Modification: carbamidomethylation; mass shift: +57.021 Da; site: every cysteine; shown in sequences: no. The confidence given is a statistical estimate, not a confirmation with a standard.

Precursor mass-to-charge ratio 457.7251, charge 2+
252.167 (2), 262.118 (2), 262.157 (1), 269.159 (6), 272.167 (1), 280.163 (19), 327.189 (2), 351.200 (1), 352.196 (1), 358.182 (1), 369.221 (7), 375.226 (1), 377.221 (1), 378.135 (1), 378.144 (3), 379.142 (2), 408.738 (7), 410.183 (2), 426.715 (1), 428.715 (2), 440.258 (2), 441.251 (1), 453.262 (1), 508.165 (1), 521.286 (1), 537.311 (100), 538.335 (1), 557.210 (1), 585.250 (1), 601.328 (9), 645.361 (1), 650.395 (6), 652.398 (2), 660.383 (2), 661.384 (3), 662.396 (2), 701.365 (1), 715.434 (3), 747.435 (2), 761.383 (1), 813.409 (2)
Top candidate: S[Phospho]PLPAPPR
How sure: 99%
Other possibilities: nothing close
Mass error: -7.2 ppm
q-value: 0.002
Observed mass: 913.436 Da
Order taken from the database: P7-R8
Identified fragments:
- 272.17: y2
- 369.22: y3
- 440.26: y4
- 537.31: y5
- 269.16: y5²⁺
- 650.40: y6
- 747.44: y7
- 378.14: b3
- 352.20: y3-NH3
- 280.16: b3-H3PO4
- 377.22: b4-H3PO4
- 408.74: precursor-H3PO4²⁺

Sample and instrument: Sample source (organism): Homo sapiens. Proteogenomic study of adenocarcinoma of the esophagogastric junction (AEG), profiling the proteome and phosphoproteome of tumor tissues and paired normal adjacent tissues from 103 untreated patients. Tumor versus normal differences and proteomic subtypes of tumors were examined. The protein sample was treated with trypsin for digestion. The experiment used autoflex as its mass spectrometer.